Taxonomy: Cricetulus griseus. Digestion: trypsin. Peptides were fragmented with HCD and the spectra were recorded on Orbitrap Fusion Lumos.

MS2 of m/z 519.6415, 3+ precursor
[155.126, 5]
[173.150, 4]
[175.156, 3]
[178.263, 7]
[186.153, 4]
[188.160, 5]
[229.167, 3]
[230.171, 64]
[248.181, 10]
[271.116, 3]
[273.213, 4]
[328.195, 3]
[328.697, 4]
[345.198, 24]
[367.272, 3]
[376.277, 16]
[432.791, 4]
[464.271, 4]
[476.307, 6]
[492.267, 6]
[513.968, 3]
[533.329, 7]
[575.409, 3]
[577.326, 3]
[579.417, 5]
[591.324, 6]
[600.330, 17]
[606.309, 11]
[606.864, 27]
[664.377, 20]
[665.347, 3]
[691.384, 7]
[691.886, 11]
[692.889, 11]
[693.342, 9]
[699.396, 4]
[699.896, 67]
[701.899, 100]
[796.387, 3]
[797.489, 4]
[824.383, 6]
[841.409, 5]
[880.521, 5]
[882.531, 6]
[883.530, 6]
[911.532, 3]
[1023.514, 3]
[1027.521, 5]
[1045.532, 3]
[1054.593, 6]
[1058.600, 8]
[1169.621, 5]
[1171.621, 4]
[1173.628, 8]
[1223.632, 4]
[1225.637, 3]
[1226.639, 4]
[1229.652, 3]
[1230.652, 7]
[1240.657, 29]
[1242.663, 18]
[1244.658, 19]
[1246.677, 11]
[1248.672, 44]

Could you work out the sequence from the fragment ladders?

Charge 3+ and m/z 519.6415 put the neutral mass of the precursor at 1555.903 Da.

Beginning at a proton (1.007), read the b ions from the N-terminus:
b1 345.198: +344.191 = D with the terminal +229.16
b2 492.267: +147.069 = F
b3 606.309: +114.042 = N
b4 693.342: +87.033 = S
b5 824.383: +131.041 = M
From the last b ion to the whole peptide (MH+, less water): 714.52 = possibly K(+229.16) + K(+229.16)

What the steps support is [+229.1629]-DFNSM[714.52]; they leave the rest open.

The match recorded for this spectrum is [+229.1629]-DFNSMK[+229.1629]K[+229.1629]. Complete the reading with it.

714.52 Da is K[+229.1629]K[+229.1629], whose residues add up to 714.516.
Peptide mass: 1555.900 Da (calculated).

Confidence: 0.99
Peak annotations: 230.171 whole tag, 606.864 y6²⁺, 345.198 b1, 376.277 y1, 606.309 b3, 693.342 b4, 533.329 y5²⁺, 492.267 b2, 476.307 y4²⁺, 824.383 b5, 591.324 b6²⁺, 464.271 a2, 432.791 y3²⁺, 665.347 a4, 367.272 y2²⁺, 513.968 precursor-NH3³⁺, 796.387 a5